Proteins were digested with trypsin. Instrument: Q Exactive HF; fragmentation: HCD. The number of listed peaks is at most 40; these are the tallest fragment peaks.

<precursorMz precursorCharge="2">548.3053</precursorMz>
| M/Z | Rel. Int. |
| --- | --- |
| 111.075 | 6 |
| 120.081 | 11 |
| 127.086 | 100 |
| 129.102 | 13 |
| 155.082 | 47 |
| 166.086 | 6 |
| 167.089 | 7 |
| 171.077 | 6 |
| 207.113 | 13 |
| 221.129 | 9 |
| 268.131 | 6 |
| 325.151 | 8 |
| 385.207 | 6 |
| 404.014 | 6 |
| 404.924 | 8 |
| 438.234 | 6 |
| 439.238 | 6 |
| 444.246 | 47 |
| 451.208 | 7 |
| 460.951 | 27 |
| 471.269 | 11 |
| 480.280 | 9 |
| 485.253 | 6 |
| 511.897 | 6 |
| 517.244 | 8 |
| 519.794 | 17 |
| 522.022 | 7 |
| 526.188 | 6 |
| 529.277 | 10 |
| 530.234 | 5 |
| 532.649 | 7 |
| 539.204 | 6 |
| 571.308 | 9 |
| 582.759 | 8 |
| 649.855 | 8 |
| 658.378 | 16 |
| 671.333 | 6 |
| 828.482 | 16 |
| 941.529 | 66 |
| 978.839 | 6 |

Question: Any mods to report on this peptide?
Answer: Yes. Present: oxidation on P3.

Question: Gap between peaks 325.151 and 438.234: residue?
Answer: The gap amounts to 113.083; the matching residue is leucine or isoleucine (L/I) at residue mass 113.084.

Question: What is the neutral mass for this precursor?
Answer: 1094.596 Da. Working: subtract the proton mass 1.00728 from the m/z, then multiply by 2.

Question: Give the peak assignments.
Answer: 127.086 -> a2; 129.102 -> y1-H2O; 155.082 -> b2; 171.077 -> internal-P(ox)G; 268.131 -> b3; 325.151 -> b4; 385.207 -> internal-P(ox)GIT; 438.234 -> b5; 444.246 -> y4; 471.269 -> y9++; 519.794 -> y10++; 658.378 -> y6; 828.482 -> y8; 941.529 -> y9

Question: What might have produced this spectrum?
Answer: GPP(ox)GITLPAEK (highly likely)

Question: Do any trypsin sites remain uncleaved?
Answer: Missed sites: 0.

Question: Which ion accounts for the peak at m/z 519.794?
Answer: That's y10++ at m/z 519.794, in other words the last 10 residues (PPGITLPAEK), charge 2+.

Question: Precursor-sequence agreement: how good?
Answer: The calculated m/z is 548.3059, so the error is -1.0 ppm.

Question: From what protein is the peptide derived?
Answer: Viking, isoform A (vkg, Q9VMV5), residues 1248 to 1258.